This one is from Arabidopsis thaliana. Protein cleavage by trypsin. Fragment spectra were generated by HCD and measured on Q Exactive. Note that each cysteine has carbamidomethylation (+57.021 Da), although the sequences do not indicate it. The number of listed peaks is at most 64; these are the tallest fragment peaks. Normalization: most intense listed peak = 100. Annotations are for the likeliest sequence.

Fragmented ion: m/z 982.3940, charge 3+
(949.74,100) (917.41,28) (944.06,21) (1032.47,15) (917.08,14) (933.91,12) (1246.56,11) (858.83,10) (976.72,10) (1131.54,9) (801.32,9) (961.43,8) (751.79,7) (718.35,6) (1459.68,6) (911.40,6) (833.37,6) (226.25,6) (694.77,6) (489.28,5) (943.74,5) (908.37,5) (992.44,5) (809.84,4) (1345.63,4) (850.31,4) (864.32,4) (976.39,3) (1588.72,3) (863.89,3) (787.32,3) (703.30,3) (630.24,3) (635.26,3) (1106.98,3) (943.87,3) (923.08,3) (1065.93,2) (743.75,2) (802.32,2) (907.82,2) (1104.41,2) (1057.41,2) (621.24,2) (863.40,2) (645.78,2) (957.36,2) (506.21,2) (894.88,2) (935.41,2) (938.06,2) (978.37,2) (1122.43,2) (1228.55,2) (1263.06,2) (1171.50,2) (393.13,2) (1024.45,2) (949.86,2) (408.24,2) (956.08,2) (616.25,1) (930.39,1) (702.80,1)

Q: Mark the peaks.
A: 489.28 y4; 718.35 y6 +ND; 833.37 y7 +D; 961.43 y8 +Q; 1032.47 y9 +A; 1131.54 y10 +V; 1246.56 y11 +D; 1345.63 y12 +V; 1459.68 y13 +N; 1588.72 y14 +E; 863.40 y15^2 +H; 992.44 y18^2 +NGS; 1106.98 y20^2 +ND; 1171.50 y21^2 +E; 743.75 b12^2; 850.31 b14^2 +NV; 907.82 b15^2 +D; 957.36 b16^2 +V; 1228.55 y11-H2O; 393.13 b3-H3PO4; 506.21 b4-H3PO4; 635.26 b5-H3PO4; 864.32 b7-H3PO4; 978.37 b8-H3PO4; 1122.43 b10-H3PO4; 630.24 b11-H3PO4^2; 694.77 b12-H3PO4^2; 751.79 b13-H3PO4^2; 801.32 b14-H3PO4^2; 858.83 b15-H3PO4^2; 908.37 b16-H3PO4^2; 949.74 p-H3PO4^3; 976.39 p-H2O^3; 976.72 p-NH3^3; 863.89 y15^2 M+1

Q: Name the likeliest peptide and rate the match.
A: S(+79.97)RS(+79.97)LENDNGSHENVDVAQDNDLNSR
Assignment confidence: 99%

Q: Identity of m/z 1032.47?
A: m/z: 1032.47 | Ion: y9 | Description: the last 9 residues (AQDNDLNSR), charge 1+